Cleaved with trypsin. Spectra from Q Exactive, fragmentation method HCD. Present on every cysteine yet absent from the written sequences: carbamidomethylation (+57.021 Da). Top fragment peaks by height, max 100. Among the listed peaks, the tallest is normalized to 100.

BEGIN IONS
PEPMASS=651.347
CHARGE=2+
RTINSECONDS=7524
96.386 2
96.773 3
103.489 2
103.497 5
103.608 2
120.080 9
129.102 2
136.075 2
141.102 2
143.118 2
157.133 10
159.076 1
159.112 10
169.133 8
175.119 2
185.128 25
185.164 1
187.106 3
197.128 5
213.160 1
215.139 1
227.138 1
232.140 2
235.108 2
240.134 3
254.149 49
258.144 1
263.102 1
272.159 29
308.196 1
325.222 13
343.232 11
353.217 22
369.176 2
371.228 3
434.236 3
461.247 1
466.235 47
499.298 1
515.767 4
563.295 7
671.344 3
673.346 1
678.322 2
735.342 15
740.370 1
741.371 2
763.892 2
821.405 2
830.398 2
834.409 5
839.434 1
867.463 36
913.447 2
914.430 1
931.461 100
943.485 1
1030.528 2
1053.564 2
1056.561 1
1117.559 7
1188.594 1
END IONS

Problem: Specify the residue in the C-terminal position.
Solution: That is arginine (R).

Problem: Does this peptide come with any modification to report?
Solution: Yes (oxidation on M10).

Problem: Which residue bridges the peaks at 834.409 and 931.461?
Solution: Peak-to-peak difference 97.052; matches proline (P), residue mass 97.053.

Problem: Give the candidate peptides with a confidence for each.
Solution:
#1 IASVPVGDAM(ox)LGR - 99%

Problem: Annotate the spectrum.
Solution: 157.133: a_2; 159.076: internal AS; 159.112: internal SV-CO; 169.133: internal VP-CO; 175.119: y_1; 185.128: b_2; 187.106: internal SV; 197.128: internal VP; 232.140: y_2; 240.134: internal ASV-H2O; 254.149: b_3-H2O; 258.144: internal ASV; 272.159: b_3; 343.232: a_4; 353.217: b_4-H2O; 369.176: internal PVGD; 371.228: b_4; 434.236: y_9-CH4SO^2+; 466.235: y_9^2+; 499.298: y_5-CH4SO; 515.767: y_10^2+; 563.295: y_5; 671.344: y_7-CH4SO; 678.322: y_6; 735.342: y_7; 834.409: y_8; 867.463: y_9-CH4SO; 913.447: y_9-H2O; 914.430: y_9-NH3; 931.461: y_9; 1030.528: y_10; 1053.564: y_11-CH4SO; 1117.559: y_11; 1188.594: y_12

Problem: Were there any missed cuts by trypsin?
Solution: Missed sites: 0.

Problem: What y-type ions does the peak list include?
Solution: y1, y2, y5, y6, y7, y8, y9, y10, y11 and y12.

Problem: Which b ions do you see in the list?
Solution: b2, b3 and b4.

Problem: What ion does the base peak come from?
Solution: The m/z 931.461 peak is y_9, meaning the last 9 residues (PVGDAMLGR), charge 1+.